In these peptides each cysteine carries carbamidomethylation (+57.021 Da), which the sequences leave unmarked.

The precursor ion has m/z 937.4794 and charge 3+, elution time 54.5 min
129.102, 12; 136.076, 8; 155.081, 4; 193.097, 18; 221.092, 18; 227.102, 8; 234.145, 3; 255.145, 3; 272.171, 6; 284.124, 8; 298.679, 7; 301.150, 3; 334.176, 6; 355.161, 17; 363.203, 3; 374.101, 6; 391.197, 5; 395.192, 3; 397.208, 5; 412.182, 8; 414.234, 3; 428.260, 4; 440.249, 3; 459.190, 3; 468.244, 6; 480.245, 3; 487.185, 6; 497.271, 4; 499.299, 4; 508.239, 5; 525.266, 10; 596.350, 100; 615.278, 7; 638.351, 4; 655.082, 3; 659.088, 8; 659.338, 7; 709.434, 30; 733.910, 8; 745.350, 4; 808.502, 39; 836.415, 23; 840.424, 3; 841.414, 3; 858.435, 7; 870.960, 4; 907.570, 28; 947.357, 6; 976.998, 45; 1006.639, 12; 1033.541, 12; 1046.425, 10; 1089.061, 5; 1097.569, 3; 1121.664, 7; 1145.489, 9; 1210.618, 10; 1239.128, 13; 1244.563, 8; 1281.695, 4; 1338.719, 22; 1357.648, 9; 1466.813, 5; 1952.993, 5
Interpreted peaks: none
Top hit: no confident match

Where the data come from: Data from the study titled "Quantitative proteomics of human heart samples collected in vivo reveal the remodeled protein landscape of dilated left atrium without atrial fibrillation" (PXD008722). The origin of the sample is Homo sapiens. Sample conditions: material: right atrium biopsy; clinical group: mitral valve regurgitation; fraction: 1. Digested with trypsin. Setup: Q Exactive, HCD.